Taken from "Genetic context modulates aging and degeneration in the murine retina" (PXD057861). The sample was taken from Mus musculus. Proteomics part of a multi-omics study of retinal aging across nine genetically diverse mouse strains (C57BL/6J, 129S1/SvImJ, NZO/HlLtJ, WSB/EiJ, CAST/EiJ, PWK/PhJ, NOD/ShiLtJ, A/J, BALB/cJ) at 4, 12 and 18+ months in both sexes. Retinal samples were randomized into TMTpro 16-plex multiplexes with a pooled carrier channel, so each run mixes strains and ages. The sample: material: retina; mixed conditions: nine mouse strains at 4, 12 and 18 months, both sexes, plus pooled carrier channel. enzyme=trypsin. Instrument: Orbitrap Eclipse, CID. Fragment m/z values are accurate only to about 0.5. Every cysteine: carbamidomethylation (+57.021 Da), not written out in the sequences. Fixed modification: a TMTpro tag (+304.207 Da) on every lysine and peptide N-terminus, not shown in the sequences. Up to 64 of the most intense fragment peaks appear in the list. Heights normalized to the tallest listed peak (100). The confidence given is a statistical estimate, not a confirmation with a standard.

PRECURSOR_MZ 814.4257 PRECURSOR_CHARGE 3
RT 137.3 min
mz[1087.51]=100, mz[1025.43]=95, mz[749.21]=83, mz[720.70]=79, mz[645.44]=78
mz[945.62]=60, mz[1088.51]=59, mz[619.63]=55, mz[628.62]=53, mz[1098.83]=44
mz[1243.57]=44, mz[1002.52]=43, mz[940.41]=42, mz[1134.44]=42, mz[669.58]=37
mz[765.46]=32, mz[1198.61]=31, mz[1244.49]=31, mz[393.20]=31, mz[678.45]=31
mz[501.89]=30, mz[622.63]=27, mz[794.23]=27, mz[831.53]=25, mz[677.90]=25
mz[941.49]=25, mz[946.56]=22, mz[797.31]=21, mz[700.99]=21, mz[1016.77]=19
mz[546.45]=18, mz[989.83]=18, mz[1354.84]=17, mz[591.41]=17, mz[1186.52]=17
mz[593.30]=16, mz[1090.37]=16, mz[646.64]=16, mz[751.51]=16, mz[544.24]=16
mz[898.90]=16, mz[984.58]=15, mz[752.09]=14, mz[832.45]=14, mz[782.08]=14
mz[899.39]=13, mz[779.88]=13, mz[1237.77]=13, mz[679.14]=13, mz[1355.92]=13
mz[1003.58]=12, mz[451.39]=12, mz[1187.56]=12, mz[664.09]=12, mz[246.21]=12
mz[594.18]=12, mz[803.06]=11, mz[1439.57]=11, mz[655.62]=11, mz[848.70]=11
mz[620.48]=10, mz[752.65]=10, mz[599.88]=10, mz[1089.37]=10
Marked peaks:
1087.51: y8
1025.43: b15^2+
749.21: y13^2+
720.70: y12^2+
645.44: b3
945.62: b5
1088.51: y8 isotope
619.63: b9-H2O^2+
628.62: b9^2+
1098.83: b16^2+
1243.57: y10
1002.52: b6
940.41: y7
1134.44: b17^2+
1198.61: b8
1244.49: y10 isotope
393.20: y3
501.89: b6^2+
622.63: y10^2+
831.53: b4
677.90: b10^2+
941.49: y7 isotope
946.56: b5 isotope
546.45: b2
989.83: b14^2+
1354.84: b10
1186.52: y9
593.30: y5
751.51: b11^2+
544.24: y8^2+
898.90: y15^2+
984.58: b6-H2O
832.45: b4 isotope
1355.92: b10 isotope
1003.58: b6 isotope
1187.56: y9 isotope
246.21: y2
1439.57: y12
Matches:
1) QIVWNGPVGVFEW[Dioxidation]EAFAR (85%)
Mods: dioxidation on W13 | Elemental formula: C109[13C]7H166N26[15N]2O30 | Calculated mass: 2440.2500 Da | Cleavages seen: 14 of 17 | Precursor neutral mass: 2440.255 Da | Residues whose order the peaks leave open: Q1-I2, P7-V8, E12-W13